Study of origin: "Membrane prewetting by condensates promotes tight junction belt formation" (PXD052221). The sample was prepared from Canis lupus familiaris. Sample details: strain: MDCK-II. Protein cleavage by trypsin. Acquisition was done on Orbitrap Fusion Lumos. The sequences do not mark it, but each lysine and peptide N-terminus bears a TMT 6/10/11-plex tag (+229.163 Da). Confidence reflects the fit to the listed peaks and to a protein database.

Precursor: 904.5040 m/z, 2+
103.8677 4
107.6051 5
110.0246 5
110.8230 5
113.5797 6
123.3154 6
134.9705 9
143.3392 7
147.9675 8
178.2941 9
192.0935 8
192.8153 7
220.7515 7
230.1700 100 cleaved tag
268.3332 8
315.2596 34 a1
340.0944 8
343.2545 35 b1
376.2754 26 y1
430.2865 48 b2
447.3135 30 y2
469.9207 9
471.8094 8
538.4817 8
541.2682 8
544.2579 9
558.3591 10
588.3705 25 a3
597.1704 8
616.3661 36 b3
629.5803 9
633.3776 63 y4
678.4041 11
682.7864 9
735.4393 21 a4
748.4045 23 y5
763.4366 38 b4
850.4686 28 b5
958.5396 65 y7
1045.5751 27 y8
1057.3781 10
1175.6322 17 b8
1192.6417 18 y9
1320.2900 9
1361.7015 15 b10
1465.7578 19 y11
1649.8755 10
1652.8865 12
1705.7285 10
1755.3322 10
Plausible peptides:
1. ISWFSPLDGEAK	secure, 99%
PTMs: only the fixed ones
Monoisotopic mass: 1806.9922 Da
Precursor error: +0.7 ppm
Matched intensity: 73%
Protein: Nectin cell adhesion molecule 2 (NECTIN2, A0A8I3N026)
Protein positions: 199-210